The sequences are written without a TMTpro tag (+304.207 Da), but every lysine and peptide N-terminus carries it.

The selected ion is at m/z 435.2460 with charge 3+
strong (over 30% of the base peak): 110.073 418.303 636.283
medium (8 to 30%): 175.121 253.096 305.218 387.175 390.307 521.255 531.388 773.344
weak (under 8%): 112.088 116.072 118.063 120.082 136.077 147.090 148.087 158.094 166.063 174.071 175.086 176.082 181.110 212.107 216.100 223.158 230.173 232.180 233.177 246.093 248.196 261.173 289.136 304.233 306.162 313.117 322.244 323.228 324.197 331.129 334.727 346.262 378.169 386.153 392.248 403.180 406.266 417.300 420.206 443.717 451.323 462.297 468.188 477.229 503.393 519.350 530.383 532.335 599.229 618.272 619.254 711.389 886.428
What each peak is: 175.121: y1 +R; 306.162: y2 +M; 420.206: y3 +N; 521.255: y4 +T; 636.283: y5 +D; 773.344: y6 +H; 387.175: y6^2+; 886.428: y7 +I; 443.717: y7^2+; 418.303: b1 +L; 531.388: b2 +I; 334.727: b3^2+ +H; 158.094: y1-NH3; 289.136: y2-NH3; 403.180: y3-NH3; 618.272: y5-H2O; 619.254: y5-NH3; 378.169: y6-H2O^2+; 390.307: a1; 503.393: a2; 216.100: TN internal; 246.093: NM internal; 253.096: HD internal; 313.117: DTN-H2O internal; 331.129: DTN internal; 468.188: HDTN internal; 110.073: imm. H; 112.088: imm. R-NH3; 305.218: tag ion
Candidate peptides: {"LIHDTNMR": "almost certain"}
Modifications: only the fixed ones; Chemical formula: C49[13C]7H95N15[15N]2O16S; Calculated monoisotopic mass: 1302.7039 Da; Explained intensity: 83%; Bond coverage: 7 of 7; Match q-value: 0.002; Protein: Synaptic vesicle glycoprotein 2C (Sv2c, Q69ZS6); Location: 362-369

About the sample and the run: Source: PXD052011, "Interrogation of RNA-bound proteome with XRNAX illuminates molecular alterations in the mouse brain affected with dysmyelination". The origin of the sample is Mus musculus. Recorded for this sample: material: whole brain. The proteins underwent trypsin digestion. Which instrument and fragmentation? Q Exactive HF-X and HCD.